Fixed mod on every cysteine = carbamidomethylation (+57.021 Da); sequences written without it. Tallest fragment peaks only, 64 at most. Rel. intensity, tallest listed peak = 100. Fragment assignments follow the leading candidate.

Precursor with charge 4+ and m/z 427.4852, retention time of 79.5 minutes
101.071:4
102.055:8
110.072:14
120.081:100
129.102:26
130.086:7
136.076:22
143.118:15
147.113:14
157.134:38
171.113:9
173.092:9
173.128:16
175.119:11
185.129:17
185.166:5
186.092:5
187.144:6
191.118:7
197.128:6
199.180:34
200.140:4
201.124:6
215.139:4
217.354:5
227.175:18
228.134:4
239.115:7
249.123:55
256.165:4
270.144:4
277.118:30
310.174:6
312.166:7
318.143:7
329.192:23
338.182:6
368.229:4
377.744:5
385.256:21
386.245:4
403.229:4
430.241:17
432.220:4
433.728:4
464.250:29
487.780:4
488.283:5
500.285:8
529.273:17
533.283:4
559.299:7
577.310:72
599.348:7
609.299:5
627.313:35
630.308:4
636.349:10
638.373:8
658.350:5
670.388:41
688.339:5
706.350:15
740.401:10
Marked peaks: 147.11 = y1 +K; 432.22 = y5; 529.27 = y6 +P; 433.73 = y9++ +THV; 129.10 = y1-H2O; 130.09 = y1-NH3; 368.23 = b4-H2O; 658.35 = b13-NH3++; 110.07 = imm(H)
Peptide call: KIGSLDNITHVPGGGNK (fairly high, 90%)
Chemical formula: C73H123N23O24
Calculated monoisotopic mass: 1705.9111 Da
Matched intensity: 10%
Cleavages seen: 4 of 16
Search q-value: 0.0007
Source protein: Microtubule-associated protein tau (MAPT, P10636)
Protein positions: 670-686
Taxon: Homo sapiens
Termini: one end was not made by the enzyme

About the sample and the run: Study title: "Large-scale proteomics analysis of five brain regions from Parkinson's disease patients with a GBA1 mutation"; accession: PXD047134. The sample material stems from Homo sapiens. Experimental condition: material: brain tissue; clinical group: control. Digest: trypsin. Mass spectrometer Q Exactive HF, fragmentation HCD.